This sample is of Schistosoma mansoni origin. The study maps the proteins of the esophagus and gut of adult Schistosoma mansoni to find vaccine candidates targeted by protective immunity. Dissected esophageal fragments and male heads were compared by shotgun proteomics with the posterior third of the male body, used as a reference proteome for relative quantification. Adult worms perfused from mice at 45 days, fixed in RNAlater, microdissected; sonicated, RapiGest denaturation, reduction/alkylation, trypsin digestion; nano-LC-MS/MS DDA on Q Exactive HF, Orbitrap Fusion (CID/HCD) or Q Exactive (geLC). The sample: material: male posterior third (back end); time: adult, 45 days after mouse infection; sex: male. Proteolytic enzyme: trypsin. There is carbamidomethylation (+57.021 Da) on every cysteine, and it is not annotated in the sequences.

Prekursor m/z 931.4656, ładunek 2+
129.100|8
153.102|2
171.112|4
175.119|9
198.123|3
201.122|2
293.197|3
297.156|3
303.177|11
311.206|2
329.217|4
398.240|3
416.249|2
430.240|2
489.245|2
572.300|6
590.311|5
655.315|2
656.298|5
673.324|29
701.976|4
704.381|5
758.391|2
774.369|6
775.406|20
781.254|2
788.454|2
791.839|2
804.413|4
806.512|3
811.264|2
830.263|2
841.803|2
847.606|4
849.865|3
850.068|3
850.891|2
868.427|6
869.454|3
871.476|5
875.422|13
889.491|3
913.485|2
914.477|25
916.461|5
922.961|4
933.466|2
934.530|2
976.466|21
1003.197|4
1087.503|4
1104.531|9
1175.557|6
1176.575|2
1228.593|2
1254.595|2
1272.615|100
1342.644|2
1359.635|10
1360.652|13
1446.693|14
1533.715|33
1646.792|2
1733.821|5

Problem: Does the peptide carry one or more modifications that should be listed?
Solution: No, none to report.

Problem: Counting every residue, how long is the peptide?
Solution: Its length is 18 residues.

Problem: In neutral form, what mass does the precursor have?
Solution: Applying (m/z − 1.00728) × 2 yields 1860.917 Da.

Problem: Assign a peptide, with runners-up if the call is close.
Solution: KSISSSPAQTTTPSGEQR [confident, 99%]

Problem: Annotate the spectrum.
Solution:
mz,ion
1272.615,y12
1533.715,y15
673.324,y6
976.466,y9
1446.693,y14
875.422,y8
303.177,y2
1359.635,y13
1104.531,y10
175.119,y1
774.369,y7
1175.557,y11
572.300,b6-18
590.311,b6
656.298,y6-17
1733.821,y17
922.961,prec-17(2+)
329.217,b3
1087.503,y10-17
398.240,b4-18
297.156,internal-PAQ
198.123,b2-18
1254.595,y12-18
758.391,b8
201.122,internal-SI
1342.644,y13-17
1646.792,y16
655.315,y6-18
416.249,b4
311.206,b3-18
489.245,y4

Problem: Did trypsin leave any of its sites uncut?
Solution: Yes, 1; the enzyme did not cut after K1.

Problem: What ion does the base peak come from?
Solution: The peak at m/z 1272.615 belongs to y12, i.e. the last 12 residues (PAQTTTPSGEQR), charge 1+.

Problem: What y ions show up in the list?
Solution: y1, y2, y4, y6, y7, y8, y9, y10, y11, y12, y13, y14, y15, y16 and y17.